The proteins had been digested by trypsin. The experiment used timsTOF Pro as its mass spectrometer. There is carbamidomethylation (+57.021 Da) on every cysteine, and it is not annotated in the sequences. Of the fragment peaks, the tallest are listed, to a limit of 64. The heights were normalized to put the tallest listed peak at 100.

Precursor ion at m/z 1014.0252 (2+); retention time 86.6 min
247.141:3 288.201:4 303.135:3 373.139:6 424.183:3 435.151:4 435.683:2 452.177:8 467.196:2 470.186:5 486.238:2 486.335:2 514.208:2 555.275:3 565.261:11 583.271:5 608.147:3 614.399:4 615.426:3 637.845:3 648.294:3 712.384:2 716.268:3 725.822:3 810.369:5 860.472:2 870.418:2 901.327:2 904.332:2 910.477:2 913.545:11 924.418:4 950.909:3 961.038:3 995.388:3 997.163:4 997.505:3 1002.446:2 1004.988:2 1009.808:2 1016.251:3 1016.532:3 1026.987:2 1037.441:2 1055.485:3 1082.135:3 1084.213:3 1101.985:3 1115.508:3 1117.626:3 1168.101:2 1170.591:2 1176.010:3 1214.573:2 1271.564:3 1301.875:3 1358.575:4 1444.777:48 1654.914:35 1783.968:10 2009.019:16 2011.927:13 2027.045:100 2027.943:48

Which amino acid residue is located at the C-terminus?
The residue is arginine (R).

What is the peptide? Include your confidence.
ENEPLPETGFGELQVVLR [confident]

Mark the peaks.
{"y2+": 288.201, "y4+": 486.335, "y5+": 614.399, "y8+": 913.545, "y10+": 1117.626, "y13+": 1444.777, "y15+": 1654.914, "y16+": 1783.968, "b3+": 373.139, "b4+": 470.186, "b5+": 583.271, "b4-H2O+": 452.177, "b5-H2O+": 565.261, "a5+": 555.275, "precursor+": 2027.045}

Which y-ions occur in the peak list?
y2, y4, y5, y8, y10, y13, y15 and y16.

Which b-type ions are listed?
b3, b4 and b5.

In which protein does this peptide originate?
Zona pellucida sperm-binding protein 2-like (LOC109044961, A0A9R0ALT4, Cyprinus carpio), residues 740 to 757.

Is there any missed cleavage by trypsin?
None.